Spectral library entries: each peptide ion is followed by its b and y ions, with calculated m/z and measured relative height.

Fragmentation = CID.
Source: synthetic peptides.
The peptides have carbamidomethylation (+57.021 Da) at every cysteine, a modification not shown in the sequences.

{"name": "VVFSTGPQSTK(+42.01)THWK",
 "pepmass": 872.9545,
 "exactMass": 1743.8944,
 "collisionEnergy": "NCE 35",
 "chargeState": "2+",
 "peaks": [[333.192, 100, "y2"], [346.213, 30, "b3"], [433.245, 20, "b4"], [470.251, 90, "y3"], [529.275, 10, "y8++"], [534.292, 10, "b5"], [571.299, 140, "y4"], [577.801, 70, "y9++"], [587.809, 10, "b11++"], [591.314, 50, "b6"], [606.312, 150, "y10++"], [638.333, 10, "b12++"], [656.836, 210, "y11++"], [688.366, 10, "b7"], [700.352, 350, "y12++"], [706.862, 20, "b13++"], [741.404, 160, "y5"], [773.886, 999, "y13++"], [799.902, 40, "b14++"], [816.425, 40, "b8"], [823.420, 100, "y14++"], [842.452, 210, "y6"], [903.457, 20, "b9"], [929.484, 230, "y7"], [1004.505, 20, "b10"], [1057.542, 30, "y8"], [1154.595, 629, "y9"], [1174.610, 40, "b11"], [1211.617, 689, "y10"], [1275.658, 60, "b12"], [1312.664, 200, "y11"], [1399.696, 140, "y12"], [1412.717, 140, "b13"], [1546.765, 70, "y13"], [1598.796, 40, "b14"]]}

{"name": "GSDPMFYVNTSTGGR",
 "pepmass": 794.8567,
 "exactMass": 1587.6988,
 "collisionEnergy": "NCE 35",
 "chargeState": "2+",
 "peaks": [[289.162, 20, "y3"], [346.670, 10, "y7++"], [390.210, 60, "y4"], [477.242, 80, "y5"], [477.736, 20, "y9++"], [488.181, 50, "b5"], [578.289, 70, "y6"], [616.790, 40, "y11++"], [635.249, 190, "b6"], [665.316, 430, "y12++"], [692.332, 240, "y7"], [722.830, 110, "y13++"], [766.346, 999, "y14++"], [897.381, 170, "b8"], [954.464, 320, "y9"], [1011.424, 40, "b9"], [1101.532, 150, "y10"], [1112.472, 60, "b10"], [1199.504, 50, "b11"], [1232.573, 20, "y11"], [1300.551, 20, "b12"], [1329.626, 30, "y12"], [1357.573, 20, "b13"], [1414.594, 10, "b14"]]}

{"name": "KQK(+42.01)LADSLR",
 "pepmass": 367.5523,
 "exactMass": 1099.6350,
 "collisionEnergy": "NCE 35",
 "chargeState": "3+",
 "peaks": [[144.605, 40, "y2++"], [175.119, 50, "y1"], [188.121, 10, "y3++"], [214.137, 50, "b3++"], [245.635, 100, "y4++"], [257.161, 340, "b2"], [270.679, 480, "b4++"], [281.153, 130, "y5++"], [288.203, 50, "y2"], [306.197, 999, "b5++"], [337.695, 60, "y6++"], [375.235, 160, "y3"], [407.227, 60, "b7++"], [422.748, 380, "y7++"], [427.266, 290, "b3"], [463.769, 20, "b8++"], [486.777, 40, "y8++"], [490.262, 689, "y4"], [540.350, 300, "b4"], [561.299, 290, "y5"], [611.388, 50, "b5"], [726.414, 10, "b6"]]}

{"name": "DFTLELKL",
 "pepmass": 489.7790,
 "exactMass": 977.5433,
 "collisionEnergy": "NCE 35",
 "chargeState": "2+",
 "peaks": [[260.197, 180, "y2"], [263.103, 320, "b2"], [308.207, 10, "y5++"], [358.731, 110, "y6++"], [364.150, 180, "b3"], [373.281, 160, "y3"], [424.232, 999, "b7++"], [432.265, 200, "y7++"], [477.234, 110, "b4"], [502.324, 230, "y4"], [606.277, 140, "b5"], [615.408, 240, "y5"], [716.455, 809, "y6"], [719.361, 579, "b6"], [847.456, 809, "b7"]]}

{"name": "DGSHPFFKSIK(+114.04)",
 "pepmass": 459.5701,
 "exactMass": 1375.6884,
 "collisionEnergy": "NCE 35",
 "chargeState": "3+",
 "peaks": [[173.056, 44, "b2"], [261.156, 155, "y1"], [368.721, 22, "y5++"], [374.240, 22, "y2"], [397.147, 67, "b4"], [442.255, 44, "y6++"], [490.782, 89, "y7++"], [502.235, 67, "b9++"], [558.777, 89, "b10++"], [559.311, 133, "y8++"], [589.367, 22, "y4"], [602.827, 178, "y9++"], [631.338, 999, "y10++"], [788.336, 44, "b7"]]}

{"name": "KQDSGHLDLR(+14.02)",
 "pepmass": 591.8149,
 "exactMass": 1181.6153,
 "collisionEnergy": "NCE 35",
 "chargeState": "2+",
 "peaks": [[189.135, 60, "y1"], [257.161, 20, "b2"], [302.219, 959, "y2"], [362.709, 10, "y6++"], [372.188, 60, "b3"], [406.225, 20, "y7++"], [417.246, 40, "y3"], [441.209, 20, "b8++"], [463.738, 20, "y8++"], [497.751, 30, "b9++"], [516.241, 20, "b5"], [527.767, 230, "y9++"], [530.330, 40, "y4"], [653.300, 30, "b6"], [667.389, 40, "y5"], [724.410, 50, "y6"], [766.384, 30, "b7"], [811.442, 150, "y7"], [881.411, 999, "b8"], [926.469, 190, "y8"], [994.495, 60, "b9"], [1054.528, 70, "y9"]]}

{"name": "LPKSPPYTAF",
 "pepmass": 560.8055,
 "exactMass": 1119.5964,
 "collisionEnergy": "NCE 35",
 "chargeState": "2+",
 "peaks": [[166.086, 87, "y1"], [211.144, 54, "b2"], [237.123, 195, "y2"], [338.171, 65, "y3"], [339.239, 152, "b3"], [426.271, 119, "b4"], [442.747, 152, "b8++"], [455.737, 195, "y8++"], [478.266, 999, "b9++"], [501.234, 33, "y4"], [504.263, 912, "y9++"], [523.324, 76, "b5"], [598.287, 76, "y5"], [620.377, 33, "b6"], [695.340, 195, "y6"], [782.372, 152, "y7"], [783.440, 282, "b7"], [884.488, 304, "b8"], [910.467, 217, "y8"], [955.525, 228, "b9"], [1007.520, 109, "y9"]]}

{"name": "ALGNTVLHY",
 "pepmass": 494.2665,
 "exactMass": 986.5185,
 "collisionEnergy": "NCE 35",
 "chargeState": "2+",
 "peaks": [[182.081, 40, "y1"], [185.128, 230, "b2"], [242.150, 40, "b3"], [319.140, 90, "y2"], [356.193, 60, "b4"], [402.206, 10, "y7++"], [403.730, 50, "b8++"], [432.224, 120, "y3"], [457.241, 50, "b5"], [458.748, 90, "y8++"], [531.293, 130, "y4"], [556.309, 40, "b6"], [632.340, 130, "y5"], [669.393, 20, "b7"], [746.383, 80, "y6"], [803.405, 999, "y7"], [806.452, 80, "b8"]]}

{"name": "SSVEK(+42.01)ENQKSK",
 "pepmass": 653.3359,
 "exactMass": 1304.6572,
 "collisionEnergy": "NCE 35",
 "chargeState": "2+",
 "peaks": [[234.145, 170, "y2"], [274.140, 40, "b3"], [287.148, 30, "b5++"], [362.240, 120, "y3"], [367.196, 30, "y6++"], [403.182, 100, "b4"], [452.248, 180, "y7++"], [472.720, 80, "b8++"], [490.298, 150, "y4"], [516.770, 280, "y8++"], [536.767, 60, "b9++"], [566.304, 999, "y9++"], [573.288, 80, "b5"], [580.283, 170, "b10++"], [604.341, 729, "y5"], [609.820, 220, "y10++"], [702.330, 100, "b6"], [733.384, 809, "y6"], [816.373, 100, "b7"], [903.489, 769, "y7"], [944.432, 190, "b8"], [1032.532, 509, "y8"], [1072.527, 190, "b9"], [1131.600, 180, "y9"], [1159.559, 989, "b10"]]}

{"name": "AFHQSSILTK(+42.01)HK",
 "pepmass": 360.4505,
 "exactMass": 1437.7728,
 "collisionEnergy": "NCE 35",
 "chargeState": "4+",
 "peaks": [[147.113, 10, "y1"], [219.113, 20, "b2"], [242.619, 20, "b4++"], [261.169, 10, "y6+++"], [278.166, 30, "y4++"], [284.172, 10, "y2"], [286.135, 20, "b5++"], [319.191, 10, "y8+++"], [329.651, 10, "b6++"], [334.708, 160, "y5++"], [391.250, 140, "y6++"], [407.563, 340, "y10+++"], [434.766, 110, "y7++"], [454.277, 40, "y3"], [456.586, 999, "y11+++"], [478.282, 40, "y8++"], [484.230, 10, "b4"], [542.311, 40, "y9++"], [555.325, 60, "y4"], [658.294, 10, "b6"], [668.409, 20, "y5"]]}

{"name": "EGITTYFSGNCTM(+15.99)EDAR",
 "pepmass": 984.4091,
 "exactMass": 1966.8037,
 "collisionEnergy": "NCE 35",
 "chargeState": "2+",
 "peaks": [[361.183, 90, "y3"], [401.203, 30, "b4"], [490.226, 100, "y4"], [502.251, 40, "b5"], [535.206, 20, "y9++"], [637.261, 140, "y5"], [652.256, 60, "y11++"], [665.314, 80, "b6"], [733.787, 60, "y12++"], [738.309, 180, "y6"], [784.311, 220, "y13++"], [812.383, 120, "b7"], [834.835, 330, "y14++"], [891.377, 30, "y15++"], [898.339, 260, "y7"], [899.415, 210, "b8"], [919.888, 30, "y16++"], [956.436, 90, "b9"], [1012.382, 150, "y8"], [1069.404, 649, "y9"], [1070.479, 330, "b10"], [1156.436, 899, "y10"], [1230.510, 50, "b11"], [1303.504, 999, "y11"], [1331.557, 30, "b12"], [1466.568, 350, "y12"], [1478.593, 30, "b13"], [1567.615, 130, "y13"], [1607.635, 30, "b14"], [1668.663, 30, "y14"], [1722.662, 70, "b15"], [1793.699, 40, "b16"]]}